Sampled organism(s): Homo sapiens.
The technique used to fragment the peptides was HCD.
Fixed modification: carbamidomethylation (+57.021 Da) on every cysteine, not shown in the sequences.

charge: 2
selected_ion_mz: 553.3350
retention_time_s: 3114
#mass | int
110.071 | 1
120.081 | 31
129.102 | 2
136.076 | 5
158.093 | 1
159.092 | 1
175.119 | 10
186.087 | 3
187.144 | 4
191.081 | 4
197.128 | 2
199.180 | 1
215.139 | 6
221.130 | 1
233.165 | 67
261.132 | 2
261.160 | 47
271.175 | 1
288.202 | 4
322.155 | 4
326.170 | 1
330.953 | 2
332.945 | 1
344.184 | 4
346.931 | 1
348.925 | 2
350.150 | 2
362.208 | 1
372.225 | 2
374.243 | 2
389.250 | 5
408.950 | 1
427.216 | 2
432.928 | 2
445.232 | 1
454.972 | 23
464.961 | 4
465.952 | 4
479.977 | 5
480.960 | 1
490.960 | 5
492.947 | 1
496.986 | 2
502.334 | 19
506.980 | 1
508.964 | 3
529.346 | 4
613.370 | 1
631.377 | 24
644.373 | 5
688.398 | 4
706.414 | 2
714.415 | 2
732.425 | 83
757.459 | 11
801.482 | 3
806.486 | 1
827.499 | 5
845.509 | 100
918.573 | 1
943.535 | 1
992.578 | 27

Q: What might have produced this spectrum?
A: IFITELTLR (confident, 99%)

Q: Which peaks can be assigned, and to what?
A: y7 = 845.509, y6 = 732.425, a2 = 233.165, b2 = 261.160, imm(F) = 120.081, y8 = 992.578, y5 = 631.377, y4 = 502.334, y1 = 175.119, int IT = 215.139, y3 = 389.250, y7-H2O = 827.499, int ITE = 344.184, y2 = 288.202, int IT-CO = 187.144, y6-H2O = 714.415, int IT-H2O = 197.128, y3-NH3 = 372.225, b3 = 374.243, int ITE-H2O = 326.170, y2-NH3 = 271.175, y1-NH3 = 158.093, int TELT = 445.232, int FIT = 362.208, y5-H2O = 613.370

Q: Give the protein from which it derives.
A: Nuclear transcription factor Y subunit gamma (NFYC, Q13952), residues 75 to 83.

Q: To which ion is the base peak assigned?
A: m/z 845.509, ion y7, the last 7 residues (ITELTLR), charge 1+.

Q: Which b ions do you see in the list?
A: b2 and b3.